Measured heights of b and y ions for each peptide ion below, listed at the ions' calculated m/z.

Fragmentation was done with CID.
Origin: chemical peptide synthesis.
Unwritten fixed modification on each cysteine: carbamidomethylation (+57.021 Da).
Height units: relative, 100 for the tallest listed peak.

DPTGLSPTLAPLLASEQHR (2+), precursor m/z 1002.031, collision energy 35
• m=440.236 h=2 y3
• m=484.240 h=4 b5
• m=569.279 h=2 y4
• m=571.272 h=8 b6
• m=656.311 h=6 y5
• m=668.325 h=1 b7
• m=716.899 h=4 y13(2+)
• m=727.348 h=12 y6
• m=760.415 h=8 y14(2+)
• m=769.373 h=1 b8
• m=816.957 h=2 y15(2+)
• m=840.432 h=6 y7
• m=845.468 h=10 y16(2+)
• m=882.457 h=12 b9
• m=895.992 h=19 y17(2+)
• m=944.518 h=100 y18(2+)
• m=953.516 h=19 y8
• m=1050.569 h=54 y9
• m=1121.606 h=28 y10
• m=1163.631 h=2 b12
• m=1234.690 h=6 y11
• m=1276.715 h=4 b13
• m=1335.738 h=2 y12
• m=1347.752 h=4 b14
• m=1432.791 h=47 y13
• m=1434.784 h=2 b15
• m=1519.823 h=17 y14
• m=1689.928 h=2 y16
• m=1828.944 h=1 b18

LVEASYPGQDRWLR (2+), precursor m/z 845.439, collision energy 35
• m=288.203 h=2 y2
• m=342.202 h=3 b3
• m=413.239 h=2 b4
• m=474.282 h=26 y3
• m=500.271 h=2 b5
• m=514.275 h=15 y8(2+)
• m=595.807 h=8 y9(2+)
• m=630.383 h=68 y4
• m=639.323 h=6 y10(2+)
• m=663.335 h=5 b6
• m=674.841 h=100 y11(2+)
• m=739.363 h=10 y12(2+)
• m=745.410 h=2 y5
• m=758.383 h=1 b13(2+)
• m=788.897 h=6 y13(2+)
• m=1027.543 h=10 y8
• m=1060.495 h=6 b10
• m=1190.607 h=2 y9
• m=1216.596 h=8 b11
• m=1277.639 h=1 y10
• m=1402.675 h=3 b12
• m=1515.759 h=21 b13

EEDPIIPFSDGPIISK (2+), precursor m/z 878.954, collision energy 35
• m=584.256 h=4 b5
• m=614.387 h=3 y6
• m=692.398 h=5 y13(2+)
• m=697.340 h=50 b6
• m=729.414 h=1 y7
• m=749.911 h=4 y14(2+)
• m=816.446 h=2 y8
• m=1060.567 h=100 y10
• m=1143.520 h=2 b10
• m=1173.651 h=8 y11
• m=1383.788 h=3 y13
• m=1523.763 h=2 b14

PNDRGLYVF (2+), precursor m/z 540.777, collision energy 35
• m=166.086 h=12 y1
• m=212.103 h=3 b2
• m=265.155 h=19 y2
• m=327.130 h=8 b3
• m=408.704 h=71 b7(2+)
• m=428.218 h=7 y3
• m=435.229 h=6 y7(2+)
• m=458.238 h=96 b8(2+)
• m=483.231 h=7 b4
• m=492.251 h=5 y8(2+)
• m=598.324 h=1 y5
• m=653.337 h=29 b6
• m=754.425 h=7 y6
• m=816.400 h=100 b7
• m=869.452 h=5 y7
• m=915.468 h=43 b8
• m=983.495 h=4 y8